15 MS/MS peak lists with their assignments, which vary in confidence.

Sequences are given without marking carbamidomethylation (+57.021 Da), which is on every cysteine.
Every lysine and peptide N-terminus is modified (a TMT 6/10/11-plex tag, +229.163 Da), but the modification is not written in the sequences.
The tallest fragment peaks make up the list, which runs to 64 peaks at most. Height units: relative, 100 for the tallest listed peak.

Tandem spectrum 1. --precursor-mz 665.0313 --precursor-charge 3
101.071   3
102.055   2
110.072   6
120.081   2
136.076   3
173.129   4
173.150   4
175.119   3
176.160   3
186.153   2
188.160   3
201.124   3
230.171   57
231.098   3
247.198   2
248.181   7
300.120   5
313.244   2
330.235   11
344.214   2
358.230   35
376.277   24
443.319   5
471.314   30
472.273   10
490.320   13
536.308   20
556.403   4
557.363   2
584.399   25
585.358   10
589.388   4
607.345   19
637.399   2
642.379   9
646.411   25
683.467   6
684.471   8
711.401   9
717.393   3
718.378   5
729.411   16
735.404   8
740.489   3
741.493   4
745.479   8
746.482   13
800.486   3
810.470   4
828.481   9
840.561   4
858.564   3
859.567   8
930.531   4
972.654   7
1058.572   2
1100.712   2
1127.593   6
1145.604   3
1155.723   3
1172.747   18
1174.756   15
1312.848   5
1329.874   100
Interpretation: no confident match

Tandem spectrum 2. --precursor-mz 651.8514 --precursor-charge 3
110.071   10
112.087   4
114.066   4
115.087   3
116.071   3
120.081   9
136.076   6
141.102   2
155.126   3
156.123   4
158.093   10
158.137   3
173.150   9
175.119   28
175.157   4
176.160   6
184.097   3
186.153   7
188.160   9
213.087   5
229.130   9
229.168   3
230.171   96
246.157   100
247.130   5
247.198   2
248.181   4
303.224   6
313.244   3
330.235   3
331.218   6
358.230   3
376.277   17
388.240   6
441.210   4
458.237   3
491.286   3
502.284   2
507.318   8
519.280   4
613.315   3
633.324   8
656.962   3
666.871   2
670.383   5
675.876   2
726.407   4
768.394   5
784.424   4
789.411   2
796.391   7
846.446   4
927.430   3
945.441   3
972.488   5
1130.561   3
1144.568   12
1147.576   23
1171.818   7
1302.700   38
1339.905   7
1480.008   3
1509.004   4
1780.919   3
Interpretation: not identified

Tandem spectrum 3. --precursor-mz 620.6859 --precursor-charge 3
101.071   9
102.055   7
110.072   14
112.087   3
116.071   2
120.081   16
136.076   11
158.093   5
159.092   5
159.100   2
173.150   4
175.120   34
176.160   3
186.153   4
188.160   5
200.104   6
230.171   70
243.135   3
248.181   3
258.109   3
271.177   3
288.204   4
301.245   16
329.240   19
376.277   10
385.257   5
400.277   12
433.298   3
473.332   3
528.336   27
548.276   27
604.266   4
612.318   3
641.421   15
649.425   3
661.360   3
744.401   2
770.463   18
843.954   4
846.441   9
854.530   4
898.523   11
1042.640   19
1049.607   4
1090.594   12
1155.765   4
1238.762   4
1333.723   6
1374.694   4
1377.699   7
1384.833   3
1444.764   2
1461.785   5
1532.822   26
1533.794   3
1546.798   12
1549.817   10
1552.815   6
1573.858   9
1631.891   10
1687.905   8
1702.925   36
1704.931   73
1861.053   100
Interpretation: no confident match

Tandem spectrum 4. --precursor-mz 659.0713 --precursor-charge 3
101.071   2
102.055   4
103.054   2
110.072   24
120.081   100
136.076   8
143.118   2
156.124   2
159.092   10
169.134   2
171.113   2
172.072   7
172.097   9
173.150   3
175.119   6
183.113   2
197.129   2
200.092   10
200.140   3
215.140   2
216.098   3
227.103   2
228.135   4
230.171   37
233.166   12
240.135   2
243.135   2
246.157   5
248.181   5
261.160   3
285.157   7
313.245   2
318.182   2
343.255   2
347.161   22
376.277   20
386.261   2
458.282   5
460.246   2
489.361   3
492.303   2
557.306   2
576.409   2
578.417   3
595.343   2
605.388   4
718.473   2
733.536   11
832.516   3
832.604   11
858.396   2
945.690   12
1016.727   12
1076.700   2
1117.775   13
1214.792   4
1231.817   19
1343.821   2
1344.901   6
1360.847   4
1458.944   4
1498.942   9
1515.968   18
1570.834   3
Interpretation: unidentified

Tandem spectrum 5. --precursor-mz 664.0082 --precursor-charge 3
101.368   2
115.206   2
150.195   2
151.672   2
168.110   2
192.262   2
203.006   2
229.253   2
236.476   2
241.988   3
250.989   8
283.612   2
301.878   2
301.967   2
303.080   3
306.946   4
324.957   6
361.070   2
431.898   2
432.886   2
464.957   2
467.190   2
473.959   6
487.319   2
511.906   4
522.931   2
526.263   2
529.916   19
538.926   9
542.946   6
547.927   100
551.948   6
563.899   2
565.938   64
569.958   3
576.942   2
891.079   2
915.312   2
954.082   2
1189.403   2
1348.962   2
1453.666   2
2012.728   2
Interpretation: none found

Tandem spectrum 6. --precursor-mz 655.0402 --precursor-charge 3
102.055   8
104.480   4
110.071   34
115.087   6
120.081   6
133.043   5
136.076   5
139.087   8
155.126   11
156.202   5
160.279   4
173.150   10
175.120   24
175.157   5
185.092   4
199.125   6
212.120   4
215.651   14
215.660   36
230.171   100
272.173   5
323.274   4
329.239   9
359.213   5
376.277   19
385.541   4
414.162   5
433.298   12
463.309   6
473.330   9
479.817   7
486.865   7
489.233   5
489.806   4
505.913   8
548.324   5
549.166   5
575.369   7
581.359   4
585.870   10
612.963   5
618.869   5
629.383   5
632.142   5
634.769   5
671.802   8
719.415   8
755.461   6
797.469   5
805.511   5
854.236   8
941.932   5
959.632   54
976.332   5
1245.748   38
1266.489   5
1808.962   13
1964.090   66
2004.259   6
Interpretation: no peptide assigned

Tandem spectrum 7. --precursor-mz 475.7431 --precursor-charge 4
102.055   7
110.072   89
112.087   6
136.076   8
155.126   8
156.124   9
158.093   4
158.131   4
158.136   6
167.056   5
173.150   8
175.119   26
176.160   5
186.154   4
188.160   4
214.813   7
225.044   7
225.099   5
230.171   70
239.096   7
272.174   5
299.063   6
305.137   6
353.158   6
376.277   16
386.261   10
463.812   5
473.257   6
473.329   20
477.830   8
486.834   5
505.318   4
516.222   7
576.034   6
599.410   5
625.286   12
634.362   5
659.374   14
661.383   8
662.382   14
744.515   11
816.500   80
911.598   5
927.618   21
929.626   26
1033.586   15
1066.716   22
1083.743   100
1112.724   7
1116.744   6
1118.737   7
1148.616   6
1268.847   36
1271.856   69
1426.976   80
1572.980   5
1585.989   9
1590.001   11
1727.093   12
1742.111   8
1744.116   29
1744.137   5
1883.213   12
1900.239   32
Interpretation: no confident match

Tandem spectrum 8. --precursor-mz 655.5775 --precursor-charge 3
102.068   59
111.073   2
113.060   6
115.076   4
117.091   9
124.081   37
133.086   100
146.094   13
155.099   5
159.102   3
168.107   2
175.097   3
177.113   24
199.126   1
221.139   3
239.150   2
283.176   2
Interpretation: unidentified

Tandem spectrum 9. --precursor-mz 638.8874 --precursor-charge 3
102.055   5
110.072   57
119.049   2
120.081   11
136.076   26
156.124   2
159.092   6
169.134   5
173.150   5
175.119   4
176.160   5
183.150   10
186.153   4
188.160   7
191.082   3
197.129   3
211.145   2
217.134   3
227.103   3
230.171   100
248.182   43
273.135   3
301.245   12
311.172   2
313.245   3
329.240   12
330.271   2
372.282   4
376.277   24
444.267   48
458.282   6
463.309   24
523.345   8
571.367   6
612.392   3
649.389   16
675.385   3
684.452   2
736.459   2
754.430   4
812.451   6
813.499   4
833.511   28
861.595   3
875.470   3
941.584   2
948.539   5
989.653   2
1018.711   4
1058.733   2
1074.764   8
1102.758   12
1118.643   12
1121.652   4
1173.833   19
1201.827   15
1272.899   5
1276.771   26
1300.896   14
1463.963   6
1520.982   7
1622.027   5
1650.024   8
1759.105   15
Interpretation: unassigned

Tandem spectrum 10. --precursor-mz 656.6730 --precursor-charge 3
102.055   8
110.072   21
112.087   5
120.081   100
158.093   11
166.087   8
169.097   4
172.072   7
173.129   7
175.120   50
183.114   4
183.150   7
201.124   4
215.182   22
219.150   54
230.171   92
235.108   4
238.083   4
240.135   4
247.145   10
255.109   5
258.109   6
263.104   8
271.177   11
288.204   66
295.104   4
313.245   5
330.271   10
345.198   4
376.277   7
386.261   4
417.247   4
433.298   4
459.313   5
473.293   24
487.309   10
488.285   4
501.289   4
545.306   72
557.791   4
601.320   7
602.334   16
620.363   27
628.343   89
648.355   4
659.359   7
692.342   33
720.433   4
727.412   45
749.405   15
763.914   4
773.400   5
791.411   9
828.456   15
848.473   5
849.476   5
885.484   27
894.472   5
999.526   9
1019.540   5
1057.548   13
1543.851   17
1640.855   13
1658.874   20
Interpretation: unknown

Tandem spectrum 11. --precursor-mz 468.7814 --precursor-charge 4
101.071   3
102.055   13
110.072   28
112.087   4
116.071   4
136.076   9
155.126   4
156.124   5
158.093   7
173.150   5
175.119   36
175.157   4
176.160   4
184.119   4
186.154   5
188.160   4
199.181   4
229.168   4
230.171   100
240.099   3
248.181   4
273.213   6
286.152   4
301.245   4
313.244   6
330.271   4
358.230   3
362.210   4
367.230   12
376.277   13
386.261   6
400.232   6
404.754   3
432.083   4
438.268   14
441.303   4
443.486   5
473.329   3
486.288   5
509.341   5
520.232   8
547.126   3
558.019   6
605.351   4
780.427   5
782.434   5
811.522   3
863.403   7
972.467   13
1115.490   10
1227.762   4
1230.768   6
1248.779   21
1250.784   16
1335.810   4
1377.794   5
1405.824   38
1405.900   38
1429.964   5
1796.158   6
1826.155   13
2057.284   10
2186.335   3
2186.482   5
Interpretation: no reliable match

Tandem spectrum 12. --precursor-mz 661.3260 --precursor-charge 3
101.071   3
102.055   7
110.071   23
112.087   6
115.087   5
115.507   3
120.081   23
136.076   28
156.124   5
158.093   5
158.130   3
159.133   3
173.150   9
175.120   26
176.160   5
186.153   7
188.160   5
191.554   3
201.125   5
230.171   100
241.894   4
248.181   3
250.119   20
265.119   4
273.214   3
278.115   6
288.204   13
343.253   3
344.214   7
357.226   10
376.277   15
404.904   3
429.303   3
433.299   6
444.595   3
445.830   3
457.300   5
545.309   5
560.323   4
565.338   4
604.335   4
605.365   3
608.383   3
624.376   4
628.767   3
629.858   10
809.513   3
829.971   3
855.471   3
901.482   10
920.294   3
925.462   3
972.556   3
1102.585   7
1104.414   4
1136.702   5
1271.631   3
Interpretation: unassigned

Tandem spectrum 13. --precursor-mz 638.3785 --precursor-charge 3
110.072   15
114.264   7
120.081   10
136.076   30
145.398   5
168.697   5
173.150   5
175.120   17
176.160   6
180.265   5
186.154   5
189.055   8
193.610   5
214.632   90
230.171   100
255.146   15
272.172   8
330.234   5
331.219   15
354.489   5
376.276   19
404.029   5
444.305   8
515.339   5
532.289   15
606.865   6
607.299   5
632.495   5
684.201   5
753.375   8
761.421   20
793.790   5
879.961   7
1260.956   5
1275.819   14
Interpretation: no peptide assigned

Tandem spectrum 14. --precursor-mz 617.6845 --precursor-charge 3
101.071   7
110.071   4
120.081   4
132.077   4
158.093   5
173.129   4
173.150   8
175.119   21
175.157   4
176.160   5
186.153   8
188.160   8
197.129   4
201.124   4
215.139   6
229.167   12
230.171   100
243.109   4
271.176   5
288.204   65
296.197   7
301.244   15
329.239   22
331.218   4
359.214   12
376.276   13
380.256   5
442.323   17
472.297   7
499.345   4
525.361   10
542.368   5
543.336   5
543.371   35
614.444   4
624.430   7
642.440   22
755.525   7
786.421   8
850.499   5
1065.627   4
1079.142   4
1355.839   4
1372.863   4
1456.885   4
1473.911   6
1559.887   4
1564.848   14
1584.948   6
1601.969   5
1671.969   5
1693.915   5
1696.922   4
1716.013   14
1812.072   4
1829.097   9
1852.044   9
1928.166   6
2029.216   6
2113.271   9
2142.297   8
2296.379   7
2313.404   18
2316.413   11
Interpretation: not identified

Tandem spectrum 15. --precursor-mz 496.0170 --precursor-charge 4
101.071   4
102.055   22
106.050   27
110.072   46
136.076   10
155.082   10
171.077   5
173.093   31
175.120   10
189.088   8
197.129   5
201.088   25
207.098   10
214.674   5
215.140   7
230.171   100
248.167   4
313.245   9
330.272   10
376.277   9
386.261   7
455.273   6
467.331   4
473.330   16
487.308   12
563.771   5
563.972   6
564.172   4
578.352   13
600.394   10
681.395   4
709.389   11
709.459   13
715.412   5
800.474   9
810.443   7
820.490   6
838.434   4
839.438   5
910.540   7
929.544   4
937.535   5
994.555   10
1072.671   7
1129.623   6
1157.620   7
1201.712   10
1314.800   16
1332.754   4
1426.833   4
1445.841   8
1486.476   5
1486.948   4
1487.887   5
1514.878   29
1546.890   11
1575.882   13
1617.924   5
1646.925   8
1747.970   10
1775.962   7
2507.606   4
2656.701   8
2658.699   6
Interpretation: no confident match

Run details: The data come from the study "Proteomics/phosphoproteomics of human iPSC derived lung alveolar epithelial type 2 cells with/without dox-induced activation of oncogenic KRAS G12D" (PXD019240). The sample was taken from Homo sapiens. The digesting enzyme was trypsin. Data were collected on Q Exactive HF-X. Processing: isotope clusters collapsed and converted to charge 1; other peaks left as measured.